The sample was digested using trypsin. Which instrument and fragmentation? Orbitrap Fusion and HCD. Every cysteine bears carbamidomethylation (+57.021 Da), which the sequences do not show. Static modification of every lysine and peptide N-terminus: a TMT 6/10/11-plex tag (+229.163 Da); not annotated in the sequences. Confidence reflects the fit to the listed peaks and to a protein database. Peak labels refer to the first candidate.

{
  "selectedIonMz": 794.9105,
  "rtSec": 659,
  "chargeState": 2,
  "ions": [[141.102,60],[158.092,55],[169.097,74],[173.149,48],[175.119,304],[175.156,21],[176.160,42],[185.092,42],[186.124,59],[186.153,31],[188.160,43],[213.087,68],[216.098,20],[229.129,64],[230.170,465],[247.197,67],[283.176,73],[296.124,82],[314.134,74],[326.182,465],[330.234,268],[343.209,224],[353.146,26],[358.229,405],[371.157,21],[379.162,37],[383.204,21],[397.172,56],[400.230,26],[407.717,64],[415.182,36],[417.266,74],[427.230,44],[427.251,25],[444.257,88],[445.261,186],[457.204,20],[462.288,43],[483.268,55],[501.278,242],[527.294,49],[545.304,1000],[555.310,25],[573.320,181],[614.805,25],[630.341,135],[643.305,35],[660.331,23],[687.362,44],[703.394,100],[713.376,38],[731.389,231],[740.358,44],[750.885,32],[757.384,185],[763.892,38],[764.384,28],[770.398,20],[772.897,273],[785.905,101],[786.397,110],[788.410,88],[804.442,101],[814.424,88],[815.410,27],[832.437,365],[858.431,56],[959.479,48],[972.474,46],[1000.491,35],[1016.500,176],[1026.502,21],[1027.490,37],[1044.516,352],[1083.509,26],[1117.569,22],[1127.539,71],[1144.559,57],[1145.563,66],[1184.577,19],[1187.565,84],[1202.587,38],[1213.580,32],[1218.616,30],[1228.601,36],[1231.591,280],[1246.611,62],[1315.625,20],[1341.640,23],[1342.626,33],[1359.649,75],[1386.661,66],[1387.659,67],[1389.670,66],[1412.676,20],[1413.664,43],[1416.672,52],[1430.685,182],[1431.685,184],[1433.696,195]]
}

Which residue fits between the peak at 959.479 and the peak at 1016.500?
The distance between the peaks is 57.021, which fits the residue mass of glycine (G), 57.021.

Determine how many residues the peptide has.
13 residues long.

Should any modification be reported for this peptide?
No, none.

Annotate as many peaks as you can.
- 175.119: y1
- 343.209: y3
- 444.257: y4
- 545.304: y5
- 660.331: y6
- 757.384: y7
- 858.431: y8
- 959.479: y9
- 1016.500: y10
- 1144.559: y11
- 1231.591: y12
- 358.229: b1
- 445.261: b2
- 573.320: b3
- 630.341: b4
- 731.389: b5
- 832.437: b6
- 1044.516: b8
- 1145.563: b9
- 1246.611: b10
- 158.092: y1-NH3
- 229.129: y2-NH3
- 326.182: y3-NH3
- 427.230: y4-NH3
- 527.294: y5-H2O
- 643.305: y6-NH3
- 740.358: y7-NH3
- 1213.580: y12-H2O
- 427.251: b2-H2O
- 555.310: b3-H2O
- 713.376: b5-H2O
- 814.424: b6-H2O
- 815.410: b6-NH3
- 1026.502: b8-H2O
- 1027.490: b8-NH3
- 1228.601: b10-H2O
- 330.234: a1
- 417.266: a2
- 703.394: a5
- 804.442: a6
- 1117.569: a9
- 1218.616: a10
- 785.905: precursor-H2O++
- 786.397: precursor-NH3++
- 141.102: internal PA-CO
- 169.097: internal PA
- 185.092: internal PD-CO
- 213.087: internal PD
- 216.098: internal SQ
- 296.124: internal TPD-H2O
- 314.134: internal TPD
- 415.182: internal TTPD
- 230.170: cleaved tag

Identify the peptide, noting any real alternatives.
QSQGTTPDTTPAR - 0.99

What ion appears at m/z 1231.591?
m/z 1231.591 is labelled y12, which refers to the last 12 residues (SQGTTPDTTPAR), charge 1+.

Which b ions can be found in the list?
b1, b2, b3, b4, b5, b6, b8, b9 and b10.

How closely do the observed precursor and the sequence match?
A theoretical m/z of 794.9101 puts the error at +0.6 ppm.